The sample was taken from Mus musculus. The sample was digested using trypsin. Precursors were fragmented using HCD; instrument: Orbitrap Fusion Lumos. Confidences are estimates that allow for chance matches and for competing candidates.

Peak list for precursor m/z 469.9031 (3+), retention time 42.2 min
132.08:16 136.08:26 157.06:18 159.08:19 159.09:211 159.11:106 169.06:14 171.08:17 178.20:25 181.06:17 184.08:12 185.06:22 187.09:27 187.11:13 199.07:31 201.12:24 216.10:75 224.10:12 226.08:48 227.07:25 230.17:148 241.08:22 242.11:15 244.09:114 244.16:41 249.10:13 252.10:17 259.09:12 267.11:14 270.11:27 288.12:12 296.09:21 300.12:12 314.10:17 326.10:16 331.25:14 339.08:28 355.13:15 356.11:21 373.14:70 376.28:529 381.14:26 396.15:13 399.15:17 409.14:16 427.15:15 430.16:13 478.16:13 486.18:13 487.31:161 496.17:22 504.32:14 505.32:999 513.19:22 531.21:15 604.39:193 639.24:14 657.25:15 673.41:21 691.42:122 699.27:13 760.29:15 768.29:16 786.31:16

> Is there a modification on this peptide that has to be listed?
Yes, it has a TMT 6/10/11-plex tag on K10.

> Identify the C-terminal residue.
K (lysine).

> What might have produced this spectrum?
NEEGTWSVEK[TMT6plex], 0.99

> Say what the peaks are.
505.32 y2
376.28 y1
159.09 imm W
604.39 y3
487.31 y2-H2O
230.17 cleaved tag
691.42 y4
244.09 b2
159.11 internal SV-CO
216.10 a2
373.14 b3
226.08 b2-H2O
244.16 y2-H2O²⁺
270.11 internal EGT-H2O
227.07 b2-NH3
241.08 internal EE-H2O
513.19 b5-H2O
673.41 y4-H2O
356.11 b3-NH3
159.08 internal GT
786.31 b7-H2O
531.21 b5
355.13 b3-H2O
430.16 b4
187.11 internal SV
699.27 b6-H2O
288.12 internal EGT
259.09 internal EE

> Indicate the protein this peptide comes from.
Selenium-binding protein 2 (Selenbp2, Q63836), residues 280 to 289.

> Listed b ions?
b2, b3, b4 and b5.

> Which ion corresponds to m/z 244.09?
m/z 244.09 is assigned as b2, that is, the first 2 residues (NE), charge 1+.